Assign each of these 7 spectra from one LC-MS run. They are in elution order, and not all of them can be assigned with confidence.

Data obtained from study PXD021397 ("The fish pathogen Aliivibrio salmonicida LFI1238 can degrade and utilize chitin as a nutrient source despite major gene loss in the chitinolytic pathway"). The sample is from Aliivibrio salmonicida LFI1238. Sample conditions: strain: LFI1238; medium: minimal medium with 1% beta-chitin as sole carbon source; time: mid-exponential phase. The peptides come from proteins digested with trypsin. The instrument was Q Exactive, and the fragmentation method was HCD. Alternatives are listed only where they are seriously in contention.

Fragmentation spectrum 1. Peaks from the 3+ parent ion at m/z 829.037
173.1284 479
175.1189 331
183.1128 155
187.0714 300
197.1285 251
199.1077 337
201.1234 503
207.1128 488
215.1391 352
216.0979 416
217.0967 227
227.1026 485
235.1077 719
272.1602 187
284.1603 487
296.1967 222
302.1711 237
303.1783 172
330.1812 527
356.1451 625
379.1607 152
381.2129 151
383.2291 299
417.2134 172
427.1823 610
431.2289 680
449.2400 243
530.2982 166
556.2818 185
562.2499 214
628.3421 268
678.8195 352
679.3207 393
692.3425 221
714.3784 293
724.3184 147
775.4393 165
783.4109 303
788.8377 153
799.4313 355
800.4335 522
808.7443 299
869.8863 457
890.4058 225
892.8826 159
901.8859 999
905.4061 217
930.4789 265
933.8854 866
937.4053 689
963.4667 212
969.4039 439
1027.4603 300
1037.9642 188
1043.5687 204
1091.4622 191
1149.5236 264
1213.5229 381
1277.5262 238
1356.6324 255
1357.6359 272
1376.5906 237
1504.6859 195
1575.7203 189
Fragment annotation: 175.1189 [y1+]; 303.1783 [y2+]; 692.3425 [y5+]; 1091.4622 [y8+]; 1277.5262 [y10+]; 933.8854 [y15++]; 969.4039 [y16++]; 235.1077 [b2+]; 449.2400 [b4+]; 628.3421 [y5-CH4SO+]; 890.4058 [y7-CH4SO+]; 1027.4603 [y8-CH4SO+]; 1213.5229 [y10-CH4SO+]; 1376.5906 [y11-CH4SO+]; 901.8859 [y15-CH4SO++]; 937.4053 [y16-CH4SO++]; 217.0967 [b2-H2O+]; 330.1812 [b3-H2O+]; 431.2289 [b4-H2O+]; 530.2982 [b5-H2O+]; 207.1128 [a2+]; 272.1602 [internal TVA]; 284.1603 [internal SIT-H2O]; 302.1711 [internal SIT]; 356.1451 [internal PEE]; 427.1823 [internal APEE]
Best match: FSITVAPEEAYGEHM(ox)DEM(ox)IQR
Certainty: 90%
Other possibilities: none
PTMs: oxidation on M15 and oxidation on M18
Molecular formula: C106H161N27O38S2
Cleavages seen: 9 of 20
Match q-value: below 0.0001
Organism: Aliivibrio salmonicida
Observed mass: 2484.089 Da

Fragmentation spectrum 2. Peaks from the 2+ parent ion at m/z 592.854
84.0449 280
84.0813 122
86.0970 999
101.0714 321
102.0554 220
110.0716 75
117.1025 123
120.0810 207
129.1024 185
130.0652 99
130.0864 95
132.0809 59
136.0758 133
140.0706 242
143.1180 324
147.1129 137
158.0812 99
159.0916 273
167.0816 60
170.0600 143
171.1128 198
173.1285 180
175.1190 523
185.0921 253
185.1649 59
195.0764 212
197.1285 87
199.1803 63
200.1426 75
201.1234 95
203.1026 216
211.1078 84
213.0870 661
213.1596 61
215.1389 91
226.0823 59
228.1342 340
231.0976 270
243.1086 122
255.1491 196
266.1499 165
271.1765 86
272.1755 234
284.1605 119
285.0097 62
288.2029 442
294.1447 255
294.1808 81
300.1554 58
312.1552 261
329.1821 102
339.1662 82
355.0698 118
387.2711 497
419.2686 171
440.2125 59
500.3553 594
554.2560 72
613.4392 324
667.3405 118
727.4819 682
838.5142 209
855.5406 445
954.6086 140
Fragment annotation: 175.1190 [y1+]; 288.2029 [y2+]; 387.2711 [y3+]; 500.3553 [y4+]; 613.4392 [y5+]; 727.4819 [y6+]; 855.5406 [y7+]; 954.6086 [y8+]; 231.0976 [b2+]; 271.1765 [y2-NH3+]; 838.5142 [y7-NH3+]; 213.0870 [b2-H2O+]; 312.1552 [b3-H2O+]; 440.2125 [b4-H2O+]; 554.2560 [b5-H2O+]; 667.3405 [b6-H2O+]; 102.0554 [a1+]; 203.1026 [a2+]; 173.1285 [internal TV-CO]; 185.1649 [internal LV-CO]; 201.1234 [internal TV]; 213.1596 [internal LV]; 228.1342 [internal VQ]; 243.1086 [internal QN]; 329.1821 [internal TVQ]; 84.0449 [Imm-E-H2O]; 86.0970 [Imm-L/I]; 101.0714 [Imm-Q]
Best match: ETVQNLLVLR
Certainty: 99%
Other possibilities: none
PTMs: none
Molecular formula: C52H93N15O16
Cleavages seen: 8 of 9
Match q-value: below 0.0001
Organism: Aliivibrio salmonicida
Observed mass: 1183.693 Da

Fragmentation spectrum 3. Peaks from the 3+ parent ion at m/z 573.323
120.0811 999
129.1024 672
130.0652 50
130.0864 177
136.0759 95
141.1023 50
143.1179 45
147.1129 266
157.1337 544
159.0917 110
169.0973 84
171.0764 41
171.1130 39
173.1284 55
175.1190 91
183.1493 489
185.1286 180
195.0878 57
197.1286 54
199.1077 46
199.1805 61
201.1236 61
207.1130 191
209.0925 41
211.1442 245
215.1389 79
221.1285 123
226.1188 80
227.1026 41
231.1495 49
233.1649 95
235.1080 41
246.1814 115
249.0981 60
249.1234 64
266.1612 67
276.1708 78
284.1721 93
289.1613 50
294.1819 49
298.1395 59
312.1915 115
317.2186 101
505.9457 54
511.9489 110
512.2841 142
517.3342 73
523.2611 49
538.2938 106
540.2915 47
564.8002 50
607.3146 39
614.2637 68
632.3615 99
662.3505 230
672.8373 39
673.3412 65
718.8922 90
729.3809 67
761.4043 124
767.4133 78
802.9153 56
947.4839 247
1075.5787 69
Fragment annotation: 147.1129 [y1+]; 246.1814 [y2+]; 317.2186 [y3+]; 517.3342 [y5+]; 632.3615 [y6+]; 761.4043 [y7+]; 947.4839 [y8+]; 1075.5787 [y9+]; 538.2938 [y9++]; 662.3505 [y11++]; 718.8922 [y12++]; 767.4133 [y13++]; 511.9489 [y13+++]; 185.1286 [b2+]; 129.1024 [y1-H2O+]; 130.0864 [y1-NH3+]; 157.1337 [a2+]; 143.1179 [internal AV-CO]; 171.1130 [internal AV]; 173.1284 [internal SL-CO]; 183.1493 [internal LP-CO]; 197.1286 [internal LT-H2O]; 201.1236 [internal SL]; 211.1442 [internal LP]; 215.1389 [internal LT]; 221.1285 [internal TF-CO]; 249.1234 [internal TF]; 276.1708 [internal FK]; 294.1819 [internal PLT-H2O]; 312.1915 [internal PLT]; 120.0811 [Imm-F]; 159.0917 [Imm-W]; 512.2841 [y13+++ 13C]
Best match: ALPLTFKWEDSLAVK
Certainty: 99%
Other possibilities: none
PTMs: none
Molecular formula: C82H128N18O22
Cleavages seen: 11 of 14
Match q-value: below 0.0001
Organism: Aliivibrio salmonicida
Observed mass: 1716.947 Da

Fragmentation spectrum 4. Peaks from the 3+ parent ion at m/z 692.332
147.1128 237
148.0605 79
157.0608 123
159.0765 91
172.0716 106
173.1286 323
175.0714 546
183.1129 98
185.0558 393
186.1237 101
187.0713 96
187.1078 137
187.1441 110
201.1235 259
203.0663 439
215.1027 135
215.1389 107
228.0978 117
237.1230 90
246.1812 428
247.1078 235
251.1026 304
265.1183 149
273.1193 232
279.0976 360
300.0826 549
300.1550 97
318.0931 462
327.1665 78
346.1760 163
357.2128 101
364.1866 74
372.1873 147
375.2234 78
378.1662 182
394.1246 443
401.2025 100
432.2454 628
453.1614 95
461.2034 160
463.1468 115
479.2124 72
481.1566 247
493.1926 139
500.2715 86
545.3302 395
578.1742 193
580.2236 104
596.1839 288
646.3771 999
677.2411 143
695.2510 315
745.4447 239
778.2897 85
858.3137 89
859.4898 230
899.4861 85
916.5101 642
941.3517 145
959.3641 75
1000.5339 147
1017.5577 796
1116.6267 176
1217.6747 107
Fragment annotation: 147.1128 [y1+]; 246.1812 [y2+]; 375.2234 [y3+]; 432.2454 [y4+]; 545.3302 [y5+]; 646.3771 [y6+]; 745.4447 [y7+]; 859.4898 [y8+]; 916.5101 [y9+]; 1017.5577 [y10+]; 1116.6267 [y11+]; 1217.6747 [y12+]; 203.0663 [b2+]; 318.0931 [b3+]; 481.1566 [b4+]; 596.1839 [b5+]; 695.2510 [b6+]; 858.3137 [b7+]; 959.3641 [b8+]; 357.2128 [y3-H2O+]; 899.4861 [y9-NH3+]; 1000.5339 [y10-NH3+]; 185.0558 [b2-H2O+]; 300.0826 [b3-H2O+]; 463.1468 [b4-H2O+]; 578.1742 [b5-H2O+]; 677.2411 [b6-H2O+]; 941.3517 [b8-H2O+]; 175.0714 [a2+]; 453.1614 [a4+]; 159.0765 [internal TG]; 172.0716 [internal GN]; 173.1286 [internal TV-CO]; 183.1129 [internal TV-H2O]; 187.0713 [internal GE]; 187.1078 [internal DV-CO]; 187.1441 [internal TL-CO]; 201.1235 [internal TV]; 215.1027 [internal DV]; 215.1389 [internal TL]; 237.1230 [internal YT-CO]; 247.1078 [internal YT-H2O]; 251.1026 [internal DY-CO]; 265.1183 [internal YT]; 273.1193 [internal TGN]; 279.0976 [internal DY]; 300.1550 [internal LGE]; 346.1760 [internal VYT-H2O]; 364.1866 [internal VYT]; 372.1873 [internal VTGN]; 378.1662 [internal YDV]; 394.1246 [internal DYD]; 401.2025 [internal TLGE]; 479.2124 [internal DVYT]; 493.1926 [internal DYDV]
Best match: DSDYDVYTVTGNVTLGEVK
Certainty: 99%
Other possibilities: none
PTMs: none
Molecular formula: C90H139N21O35
Cleavages seen: 17 of 18
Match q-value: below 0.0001
Organism: Aliivibrio salmonicida
Observed mass: 2073.974 Da

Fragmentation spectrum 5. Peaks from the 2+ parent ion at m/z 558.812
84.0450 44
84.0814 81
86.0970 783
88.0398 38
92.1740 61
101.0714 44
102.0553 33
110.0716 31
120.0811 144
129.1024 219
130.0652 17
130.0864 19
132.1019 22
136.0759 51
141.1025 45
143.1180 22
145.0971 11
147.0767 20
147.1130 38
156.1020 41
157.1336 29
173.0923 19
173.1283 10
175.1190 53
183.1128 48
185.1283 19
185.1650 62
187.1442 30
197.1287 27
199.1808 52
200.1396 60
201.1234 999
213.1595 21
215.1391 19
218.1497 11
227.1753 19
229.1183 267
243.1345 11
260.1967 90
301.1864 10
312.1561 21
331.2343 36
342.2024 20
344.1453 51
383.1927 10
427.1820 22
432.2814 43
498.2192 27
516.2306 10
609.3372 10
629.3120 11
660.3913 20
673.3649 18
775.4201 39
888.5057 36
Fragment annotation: 147.1130 [y1+]; 218.1497 [y2+]; 888.5057 [y8+]; 229.1183 [b2+]; 129.1024 [y1-H2O+]; 130.0864 [y1-NH3+]; 200.1396 [y2-H2O+]; 102.0553 [a1+]; 201.1234 [a2+]; 199.1808 [internal LI-CO]; 215.1391 [internal LE-CO]; 227.1753 [internal LI]; 243.1345 [internal LE]; 342.2024 [internal DLI]; 84.0450 [Imm-E-H2O]; 84.0814 [Imm-K-NH3]; 86.0970 [Imm-L/I]; 88.0398 [Imm-D]
Best match: EVSDLILEAK
Certainty: 80%
Other possibilities: none
Observed mass: 1115.609 Da

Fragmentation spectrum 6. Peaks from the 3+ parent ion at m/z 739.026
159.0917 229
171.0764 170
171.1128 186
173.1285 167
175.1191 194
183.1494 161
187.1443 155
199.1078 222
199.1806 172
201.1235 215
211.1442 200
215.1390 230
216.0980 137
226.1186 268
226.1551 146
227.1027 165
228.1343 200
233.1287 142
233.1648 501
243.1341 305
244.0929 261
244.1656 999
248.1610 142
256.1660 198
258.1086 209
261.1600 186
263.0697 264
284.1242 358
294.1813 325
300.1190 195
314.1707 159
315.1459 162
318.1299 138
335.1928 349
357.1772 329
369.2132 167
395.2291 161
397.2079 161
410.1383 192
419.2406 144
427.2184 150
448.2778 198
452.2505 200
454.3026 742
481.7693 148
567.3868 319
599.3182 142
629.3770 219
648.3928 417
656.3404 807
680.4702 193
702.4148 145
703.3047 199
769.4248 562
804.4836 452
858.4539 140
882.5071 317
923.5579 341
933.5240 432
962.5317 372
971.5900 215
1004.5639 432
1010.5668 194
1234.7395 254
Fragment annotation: 248.1610 [y2+]; 335.1928 [y3+]; 448.2778 [y4+]; 648.3928 [y6+]; 804.4836 [y8+]; 933.5240 [y9+]; 1004.5639 [y10+]; 318.1299 [b3+]; 703.3047 [b6+]; 171.0764 [b2-H2O+]; 300.1190 [b3-H2O+]
Best match: TSEWQAFDM(ox)VAEGVSLLSTK
Certainty: 90%
Other possibilities: none
PTMs: oxidation on M9
Molecular formula: C97H151N23O34S
Cleavages seen: 9 of 19
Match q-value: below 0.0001
Organism: Aliivibrio salmonicida
Observed mass: 2214.056 Da
Looks chimeric with: AALEATLEGVTGALKDGDQVQLIGFGTFK [z=4] - 256.1660 [b3+]; 294.1813 [y2+]; 395.2291 [y3+]; 452.2505 [y4+]; 599.3182 [y5+]; 656.3404 [y6+]; 769.4248 [y7+]; 882.5071 [y8+]; 1010.5668 [y9+]

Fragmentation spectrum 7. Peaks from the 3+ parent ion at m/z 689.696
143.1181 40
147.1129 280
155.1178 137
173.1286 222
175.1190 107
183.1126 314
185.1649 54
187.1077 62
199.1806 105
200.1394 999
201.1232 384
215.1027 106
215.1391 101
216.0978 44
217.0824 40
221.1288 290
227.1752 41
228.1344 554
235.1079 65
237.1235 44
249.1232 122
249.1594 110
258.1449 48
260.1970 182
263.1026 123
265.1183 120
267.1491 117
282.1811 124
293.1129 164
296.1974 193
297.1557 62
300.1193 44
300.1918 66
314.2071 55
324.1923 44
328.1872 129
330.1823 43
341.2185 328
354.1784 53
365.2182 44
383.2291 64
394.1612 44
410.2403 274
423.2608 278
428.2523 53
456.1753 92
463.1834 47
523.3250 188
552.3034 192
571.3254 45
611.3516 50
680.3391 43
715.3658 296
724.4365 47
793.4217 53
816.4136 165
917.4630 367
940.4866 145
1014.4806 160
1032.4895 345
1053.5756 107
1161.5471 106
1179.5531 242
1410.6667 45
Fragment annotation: 147.1129 [y1+]; 260.1970 [y2+]; 423.2608 [y3+]; 552.3034 [y4+]; 715.3658 [y5+]; 816.4136 [y6+]; 917.4630 [y7+]; 1032.4895 [y8+]; 1179.5531 [y9+]; 228.1344 [b2+]; 341.2185 [b3+]; 428.2523 [b4+]; 1014.4806 [y8-H2O+]; 1161.5471 [y9-H2O+]; 324.1923 [b3-NH3+]; 410.2403 [b4-H2O+]; 523.3250 [b5-H2O+]; 200.1394 [a2+]; 173.1286 [internal LS-CO]; 183.1126 [internal LS-H2O]; 199.1806 [internal LL-CO]; 201.1232 [internal LS]; 217.0824 [internal DT]; 221.1288 [internal TF-CO]; 227.1752 [internal LL]; 235.1079 [internal FD-CO]; 237.1235 [internal TY-CO]; 249.1232 [internal TF]; 263.1026 [internal FD]; 265.1183 [internal TY]; 282.1811 [internal SIV-H2O]; 293.1129 [internal YE]; 296.1974 [internal LLS-H2O]; 300.1918 [internal SIV]; 314.2071 [internal LLS]; 394.1612 [internal TYE]; 456.1753 [internal YEY]
Best match: NLLSIVTFFDTTYEYLK
Certainty: 99%
Other possibilities: none
PTMs: none
Molecular formula: C99H147N19O29
Cleavages seen: 12 of 16
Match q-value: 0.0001
Organism: Aliivibrio salmonicida
Observed mass: 2066.066 Da